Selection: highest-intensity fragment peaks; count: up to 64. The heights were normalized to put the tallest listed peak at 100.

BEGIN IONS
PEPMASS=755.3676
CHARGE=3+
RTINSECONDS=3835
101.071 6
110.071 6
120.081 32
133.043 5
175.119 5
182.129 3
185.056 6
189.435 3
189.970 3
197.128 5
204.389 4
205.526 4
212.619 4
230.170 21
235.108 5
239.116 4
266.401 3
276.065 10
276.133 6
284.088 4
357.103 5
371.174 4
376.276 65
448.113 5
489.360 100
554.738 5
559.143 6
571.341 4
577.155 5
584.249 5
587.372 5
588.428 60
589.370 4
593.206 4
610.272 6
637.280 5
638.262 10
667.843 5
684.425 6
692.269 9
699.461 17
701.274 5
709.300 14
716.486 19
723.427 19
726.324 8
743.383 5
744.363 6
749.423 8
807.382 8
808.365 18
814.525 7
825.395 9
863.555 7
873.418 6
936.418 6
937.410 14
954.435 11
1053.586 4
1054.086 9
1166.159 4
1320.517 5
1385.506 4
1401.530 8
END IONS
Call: QLM[Oxidation]EHAVEGDC[Carbamidomethyl]DFQVLK[TMT6plex], 99%
Chemical formula: C94[13C]4H155N24[15N]O32S2
Calculated mass: 2263.0816 Da
Precursor error: -0.3 ppm
Explained intensity: 73%
Bonds covered: 8 of 16
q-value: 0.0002
Peak labels: 101.071 = a(1); 110.071 = imm. H; 120.081 = imm. F; 133.043 = imm. C(cam); 230.170 = whole tag; 276.065 = internal DC[Carbamidomethyl]; 276.133 = internal FQ; 371.174 = b(3)-H2O; 376.276 = y(1); 448.113 = internal GDC[Carbamidomethyl]D; 489.360 = y(2); 554.738 = b(10)-H2O++; 588.428 = y(3); 637.280 = b(5)-H2O; 638.262 = b(5)-NH3; 692.269 = b(12)-H2O++; 699.461 = y(4)-NH3; 701.274 = b(12)++; 709.300 = b(6)-NH3; 716.486 = y(4); 726.324 = b(6); 807.382 = b(7)-H2O; 808.365 = b(7)-NH3; 825.395 = b(7); 863.555 = y(5); 936.418 = b(8)-H2O; 937.410 = b(8)-NH3; 954.435 = b(8); 1401.530 = b(12)

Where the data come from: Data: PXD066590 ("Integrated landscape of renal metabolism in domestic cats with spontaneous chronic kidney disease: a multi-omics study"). The sample was taken from Felis catus. Recorded for this sample: material: kidney medulla. Proteins were cut into peptides with trypsin. MS/MS acquired on Orbitrap Fusion Lumos.